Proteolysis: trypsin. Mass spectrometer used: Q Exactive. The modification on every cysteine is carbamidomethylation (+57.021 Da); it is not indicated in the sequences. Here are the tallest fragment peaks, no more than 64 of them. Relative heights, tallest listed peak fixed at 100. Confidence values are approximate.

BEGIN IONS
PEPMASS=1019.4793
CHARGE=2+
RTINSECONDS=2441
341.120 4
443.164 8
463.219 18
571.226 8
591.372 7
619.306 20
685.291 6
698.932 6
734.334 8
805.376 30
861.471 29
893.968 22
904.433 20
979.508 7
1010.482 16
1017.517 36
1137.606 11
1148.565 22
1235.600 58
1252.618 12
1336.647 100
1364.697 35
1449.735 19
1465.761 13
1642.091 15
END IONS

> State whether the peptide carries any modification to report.
No modifications to list.

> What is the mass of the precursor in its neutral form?
2036.944 Da, obtained as 2 × (m/z − 1.00728).

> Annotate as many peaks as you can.
443.16 (b4-NH3) | 463.22 (y4) | 571.23 (b5-H2O) | 619.31 (y6) | 685.29 (b6-NH3) | 734.33 (y7) | 805.38 (y8) | 904.43 (y9) | 1010.48 (precursor-H2O^2) | 1017.52 (y10) | 1148.57 (y11) | 1235.60 (y12) | 1336.65 (y13) | 1449.74 (y14)

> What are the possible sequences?
1. QMAEEITSMLVADGVSNDK	99%

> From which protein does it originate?
F9L1.8 protein (FNRL, Q9XI55), residues 272 to 290.

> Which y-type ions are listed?
y4, y6, y7, y8, y9, y10, y11, y12, y13 and y14.

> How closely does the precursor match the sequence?
The calculated m/z comes out at 1019.4770, for an error of +2.3 ppm.